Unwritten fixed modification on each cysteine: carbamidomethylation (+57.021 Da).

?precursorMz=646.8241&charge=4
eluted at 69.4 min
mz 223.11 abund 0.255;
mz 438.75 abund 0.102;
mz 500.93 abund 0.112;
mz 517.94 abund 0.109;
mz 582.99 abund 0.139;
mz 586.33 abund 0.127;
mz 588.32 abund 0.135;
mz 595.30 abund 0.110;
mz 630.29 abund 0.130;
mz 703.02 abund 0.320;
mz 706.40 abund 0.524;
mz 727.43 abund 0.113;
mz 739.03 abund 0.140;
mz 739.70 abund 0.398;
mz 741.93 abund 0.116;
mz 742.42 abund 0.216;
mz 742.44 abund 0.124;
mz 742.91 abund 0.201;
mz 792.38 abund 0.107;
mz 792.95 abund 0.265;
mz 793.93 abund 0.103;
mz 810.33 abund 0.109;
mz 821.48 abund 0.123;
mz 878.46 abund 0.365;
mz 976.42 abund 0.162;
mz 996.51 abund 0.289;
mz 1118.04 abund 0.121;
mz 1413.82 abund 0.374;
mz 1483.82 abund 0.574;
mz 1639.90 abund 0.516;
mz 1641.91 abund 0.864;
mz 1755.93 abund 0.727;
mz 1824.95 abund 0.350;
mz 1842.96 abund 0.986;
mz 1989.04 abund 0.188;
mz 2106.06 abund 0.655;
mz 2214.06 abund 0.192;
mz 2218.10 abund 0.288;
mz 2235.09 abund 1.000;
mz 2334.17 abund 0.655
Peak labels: 727.43 (y(6)), 586.33 (y(9)++ +CKR), 1483.82 (y(13)), 742.42 (y(13)++), 792.95 (y(14)++ +T), 1641.91 (y(15) +G), 2106.06 (y(19)), 2235.09 (y(20) +E), 1118.04 (y(20)++), 2334.17 (y(21) +V), 2218.10 (y(20)-NH3), 810.33 (b(7)-H2O), 223.11 (a(2))
Sequence: SYVEDFSN(+0.98)GTAGALCKRPWAVVR 55% or SYVEDFSNGTAGALCKRPWAVVR picked at isotope +1 10% or anything else 35%

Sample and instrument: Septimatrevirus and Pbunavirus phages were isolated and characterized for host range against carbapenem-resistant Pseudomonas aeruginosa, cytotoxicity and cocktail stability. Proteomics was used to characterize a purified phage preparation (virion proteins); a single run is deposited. Digestion enzyme: trypsin. Data were collected on timsTOF HT.